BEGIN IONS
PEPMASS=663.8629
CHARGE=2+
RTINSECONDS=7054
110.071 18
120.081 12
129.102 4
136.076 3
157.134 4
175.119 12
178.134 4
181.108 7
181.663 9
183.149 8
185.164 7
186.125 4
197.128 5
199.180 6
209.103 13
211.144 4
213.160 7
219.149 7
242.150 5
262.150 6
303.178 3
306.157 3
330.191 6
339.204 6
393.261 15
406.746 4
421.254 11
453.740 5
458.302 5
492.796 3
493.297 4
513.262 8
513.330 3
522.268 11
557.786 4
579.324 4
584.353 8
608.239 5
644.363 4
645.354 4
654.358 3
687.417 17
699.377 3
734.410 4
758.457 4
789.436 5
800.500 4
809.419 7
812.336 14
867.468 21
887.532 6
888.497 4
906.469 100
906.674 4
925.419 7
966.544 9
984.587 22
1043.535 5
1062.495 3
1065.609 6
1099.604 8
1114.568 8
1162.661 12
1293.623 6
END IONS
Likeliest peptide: LVAHPTESFGLR, probability 0.99
Theoretical neutral mass: 1325.7092 Da
Precursor mass error: +1.6 ppm
Matched intensity: 43%
Source protein: Uncharacterized protein Rv1339 (Rv1339, P9WGC1)
Residues: 155-166
Protein's organism: Mycobacterium tuberculosis
Precursor neutral mass: 1325.711 Da
Order taken from the database: L1-V2, T6-E7, S8-L11
Peak assignments: 110.071 -> imm. H, 120.081 -> imm. F, 175.119 -> y1, 185.164 -> a2, 213.160 -> b2, 306.157 -> AHP internal, 393.261 -> a4, 421.254 -> b4, 453.740 -> y8++, 513.262 -> y9-H2O++, 522.268 -> y9++, 557.786 -> y10++, 579.324 -> y5, 809.419 -> y7, 906.469 -> y8, 1043.535 -> y9, 1114.568 -> y10
Probable second peptide in the scan: LAPIQPAHPVVPADAPGALR/3 at m/z 664.05, with 584.353 -> y6, 699.377 -> y7, 867.468 -> y9, 966.544 -> y10, 1065.609 -> y11, 1162.661 -> y12

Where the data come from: Sample species: Mycobacterium tuberculosis H37Rv. The digestion used trypsin. Spectra were acquired on Orbitrap Eclipse.